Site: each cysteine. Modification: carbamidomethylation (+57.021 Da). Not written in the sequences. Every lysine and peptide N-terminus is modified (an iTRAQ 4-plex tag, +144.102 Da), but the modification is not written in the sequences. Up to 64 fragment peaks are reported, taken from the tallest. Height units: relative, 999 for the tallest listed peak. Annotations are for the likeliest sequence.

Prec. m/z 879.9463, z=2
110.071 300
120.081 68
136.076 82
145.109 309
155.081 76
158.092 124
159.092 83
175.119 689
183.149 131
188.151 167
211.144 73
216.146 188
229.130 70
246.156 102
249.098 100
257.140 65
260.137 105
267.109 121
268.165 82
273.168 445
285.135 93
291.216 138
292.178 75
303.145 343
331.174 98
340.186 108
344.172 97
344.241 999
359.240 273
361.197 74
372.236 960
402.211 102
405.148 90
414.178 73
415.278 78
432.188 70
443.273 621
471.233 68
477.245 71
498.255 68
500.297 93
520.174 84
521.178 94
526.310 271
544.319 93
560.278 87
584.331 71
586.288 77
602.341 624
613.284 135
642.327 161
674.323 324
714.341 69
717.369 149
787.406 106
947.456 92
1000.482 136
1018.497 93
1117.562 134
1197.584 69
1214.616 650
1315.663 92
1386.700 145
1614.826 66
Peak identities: imm H (110.07), imm F (120.08), cleaved tag (145.11), b(1) (260.14), y(2)-H2O (285.14), y(2) (303.15), b(2) (331.17), int PLE (340.19), b(3) (402.21), y(3)-H2O (414.18), y(3) (432.19), b(4)-H2O (471.23), int PLEH (477.25), b(5) (560.28), y(5) (642.33), b(6) (674.32), b(7) (787.41), b(10)-H2O (1000.48), b(10) (1018.50), b(11) (1117.56), b(12)-NH3 (1197.58), b(12) (1214.62)
Top hit: N(+0.98)AASANISGSVPLEHF, probability 99%
Elemental formula: C74[13C]3H119N20[15N]O26
Precursor mass error: +4.2 ppm
Protein match: Aquaporin-7 (Aqp7, O54794)
Organism: Mus musculus
Neutral mass: 1757.878 Da

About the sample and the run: The sample was obtained from Mus musculus. Experimental condition: material: sperm; itraq mix: Cmtm4 knockout and wild type. The protease here was trypsin. The measurements were made on Q Exactive.